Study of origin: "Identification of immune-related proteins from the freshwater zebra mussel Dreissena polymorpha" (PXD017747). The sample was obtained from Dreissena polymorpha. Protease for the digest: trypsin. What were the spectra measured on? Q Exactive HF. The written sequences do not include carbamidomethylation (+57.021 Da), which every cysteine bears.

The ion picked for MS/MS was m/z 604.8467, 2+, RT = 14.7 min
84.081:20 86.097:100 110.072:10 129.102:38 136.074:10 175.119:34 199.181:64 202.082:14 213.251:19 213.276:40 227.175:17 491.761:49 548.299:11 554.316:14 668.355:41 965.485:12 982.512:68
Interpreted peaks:
- 175.12: y1
- 554.32: y4
- 668.36: y5
- 982.51: y8
- 491.76: y8^2+
- 548.30: y9^2+
- 227.18: b2
- 965.49: y8-17
- 199.18: a2
- 202.08: int. SN
- 84.08: Imm-K-17
- 86.10: Imm-L/I
- 110.07: Imm-H
Top hit: LLSNINHNKR
Reliability: 99%
Mods: none
Elemental formula: C51H89N19O15
Monoisotopic mass: 1207.6786 Da
Explained intensity: 81%
Bond coverage: 5 of 9
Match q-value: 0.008
Precursor neutral mass: 1207.679 Da
Order taken from the database: S3-I5, H7-K9